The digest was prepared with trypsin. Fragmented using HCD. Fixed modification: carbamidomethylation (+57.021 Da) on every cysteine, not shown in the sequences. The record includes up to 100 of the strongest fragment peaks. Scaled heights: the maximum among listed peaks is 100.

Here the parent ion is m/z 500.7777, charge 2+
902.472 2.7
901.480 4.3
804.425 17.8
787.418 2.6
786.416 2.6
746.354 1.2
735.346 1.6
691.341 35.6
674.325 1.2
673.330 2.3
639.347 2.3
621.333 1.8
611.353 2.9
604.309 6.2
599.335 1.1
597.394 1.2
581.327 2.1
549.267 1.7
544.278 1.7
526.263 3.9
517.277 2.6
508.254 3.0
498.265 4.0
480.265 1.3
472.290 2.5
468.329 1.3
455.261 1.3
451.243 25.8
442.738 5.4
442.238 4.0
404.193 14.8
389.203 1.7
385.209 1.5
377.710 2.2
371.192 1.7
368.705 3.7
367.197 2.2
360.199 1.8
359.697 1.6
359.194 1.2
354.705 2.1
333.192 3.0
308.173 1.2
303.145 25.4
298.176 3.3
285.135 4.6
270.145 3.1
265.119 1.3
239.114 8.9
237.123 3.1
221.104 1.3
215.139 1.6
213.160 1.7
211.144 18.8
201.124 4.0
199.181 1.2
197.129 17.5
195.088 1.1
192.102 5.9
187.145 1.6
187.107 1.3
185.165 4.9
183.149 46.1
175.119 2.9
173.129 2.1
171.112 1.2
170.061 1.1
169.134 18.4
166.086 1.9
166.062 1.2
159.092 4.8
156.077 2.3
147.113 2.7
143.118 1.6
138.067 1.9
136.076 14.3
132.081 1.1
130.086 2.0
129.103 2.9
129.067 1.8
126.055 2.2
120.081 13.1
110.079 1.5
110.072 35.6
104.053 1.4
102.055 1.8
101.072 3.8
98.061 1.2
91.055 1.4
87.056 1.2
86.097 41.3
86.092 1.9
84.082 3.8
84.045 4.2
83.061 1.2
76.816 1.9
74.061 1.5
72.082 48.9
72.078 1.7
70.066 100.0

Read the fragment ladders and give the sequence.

The precursor at m/z 500.7777, charge 2+, has a neutral mass of 999.541 Da.

y ions in order from the C-terminus, measured from water plus a proton (19.018):
y1 166.086: +147.068 = F
y2 303.145: +137.059 = H
y3 404.193: +101.048 = T
y4 517.277: +113.084 = L/I
y5 604.309: +87.032 = S
y6 691.341: +87.032 = S
y7 804.425: +113.084 = L/I
y8 901.480: +97.055 = P
Whole peptide (MH+) minus the last y ion: 99.07 = V

Match = VPLSSITHF, mass (calc.) = 999.539 Da. Note that the steps do not separate L from I.

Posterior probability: 99%
Peaks accounted for:
imm. P 70.066
imm. V 72.082
imm. T 74.061
imm. L/I 86.097
imm. H 110.072
imm. F 120.081
y(1) 166.086
a(2) 169.134
internal LS-CO 173.129
internal PL-CO 183.149
internal IT-CO 187.145
b(2) 197.129
internal LS 201.124
internal PL 211.144
internal IT 215.139
internal TH-H2O 221.104
internal TH 239.114
y(2)-H2O 285.135
internal PLS 298.176
y(2) 303.145
internal PLSS 385.209
internal SSIT 389.203
y(3) 404.193
y(8)-H2O(2+) 442.238
y(8)(2+) 451.243
y(4) 517.277
y(5) 604.309
y(6)-H2O 673.330
y(6) 691.341
y(7)-H2O 786.416
y(7)-H2O iso1 787.418
y(7) 804.425
y(8) 901.480